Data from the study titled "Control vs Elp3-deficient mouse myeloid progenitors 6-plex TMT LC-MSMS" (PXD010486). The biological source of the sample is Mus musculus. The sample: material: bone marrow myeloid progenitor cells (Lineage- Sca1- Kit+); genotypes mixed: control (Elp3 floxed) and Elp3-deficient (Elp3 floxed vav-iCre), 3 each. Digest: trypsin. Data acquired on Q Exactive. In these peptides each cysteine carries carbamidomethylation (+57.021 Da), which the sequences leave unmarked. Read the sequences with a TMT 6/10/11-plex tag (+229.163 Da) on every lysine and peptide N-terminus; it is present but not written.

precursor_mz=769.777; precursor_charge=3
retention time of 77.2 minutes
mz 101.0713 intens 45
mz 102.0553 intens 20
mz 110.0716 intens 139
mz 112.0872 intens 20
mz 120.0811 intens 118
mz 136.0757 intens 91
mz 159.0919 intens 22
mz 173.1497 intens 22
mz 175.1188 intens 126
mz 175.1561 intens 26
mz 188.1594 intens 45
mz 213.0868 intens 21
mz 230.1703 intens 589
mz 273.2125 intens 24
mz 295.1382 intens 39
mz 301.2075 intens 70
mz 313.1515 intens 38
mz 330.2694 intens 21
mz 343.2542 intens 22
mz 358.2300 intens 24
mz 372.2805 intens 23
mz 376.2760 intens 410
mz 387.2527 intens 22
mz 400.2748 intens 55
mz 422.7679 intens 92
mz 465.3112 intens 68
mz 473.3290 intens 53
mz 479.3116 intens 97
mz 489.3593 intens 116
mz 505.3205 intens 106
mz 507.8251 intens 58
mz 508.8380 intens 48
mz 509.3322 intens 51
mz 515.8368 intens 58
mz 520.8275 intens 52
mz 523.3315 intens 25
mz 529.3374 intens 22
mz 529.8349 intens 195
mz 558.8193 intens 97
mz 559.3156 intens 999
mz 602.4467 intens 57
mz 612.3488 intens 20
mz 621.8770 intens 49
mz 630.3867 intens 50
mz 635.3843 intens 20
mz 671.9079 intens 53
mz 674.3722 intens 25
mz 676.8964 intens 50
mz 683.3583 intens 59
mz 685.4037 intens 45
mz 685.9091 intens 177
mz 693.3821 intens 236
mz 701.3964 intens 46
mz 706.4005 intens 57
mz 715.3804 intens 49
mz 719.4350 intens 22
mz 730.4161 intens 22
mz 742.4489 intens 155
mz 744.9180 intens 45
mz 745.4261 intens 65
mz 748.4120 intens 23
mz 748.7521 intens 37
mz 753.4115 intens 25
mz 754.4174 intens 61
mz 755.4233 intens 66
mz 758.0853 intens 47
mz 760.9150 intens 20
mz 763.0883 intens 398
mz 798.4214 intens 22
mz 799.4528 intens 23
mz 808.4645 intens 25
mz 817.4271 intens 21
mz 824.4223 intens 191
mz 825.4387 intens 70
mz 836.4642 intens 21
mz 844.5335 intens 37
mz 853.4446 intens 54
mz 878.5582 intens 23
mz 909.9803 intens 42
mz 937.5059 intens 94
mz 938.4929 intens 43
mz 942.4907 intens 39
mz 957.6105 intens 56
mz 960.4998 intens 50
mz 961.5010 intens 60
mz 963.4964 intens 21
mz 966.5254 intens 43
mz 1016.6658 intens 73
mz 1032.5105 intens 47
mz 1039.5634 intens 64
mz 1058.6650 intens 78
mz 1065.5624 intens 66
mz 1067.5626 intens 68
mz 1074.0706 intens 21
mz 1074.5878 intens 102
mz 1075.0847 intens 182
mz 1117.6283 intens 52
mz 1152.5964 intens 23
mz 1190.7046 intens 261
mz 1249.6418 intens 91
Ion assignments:
- y_1 +K, 376.2760
- y_2 +L, 489.3593
- y_3 +L, 602.4467
- y_5 +FE, 878.5582
- y_8 +PSQ, 1190.7046
- b_1 +A, 301.2075
- b_2 +G, 358.2300
- b_7, 1117.6283
- b_7²⁺, 559.3156
- b_10²⁺ +PSQ, 715.3804
- b_12²⁺ +FE, 853.4446
- b_13²⁺ +L, 909.9803
- b_14²⁺ +L, 966.5254
- a_1, 273.2125
- PSQ-H2O internal, 295.1382
- PSQ internal, 313.1515
- Q immonium, 101.0713
- E immonium, 102.0553
- F immonium, 120.0811
- whole tag, 230.1703
Proposed peptide: AGSEKADPSQFELLK 98%
Chemical formula: C95[13C]12H174N21[15N]3O31
Calculated monoisotopic mass: 2306.3090 Da
Cleavages seen: 7 of 14
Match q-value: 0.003
Source protein: Ribosomal protein S6 kinase alpha-1 (Rps6ka1, P18653)
Organism: Mus musculus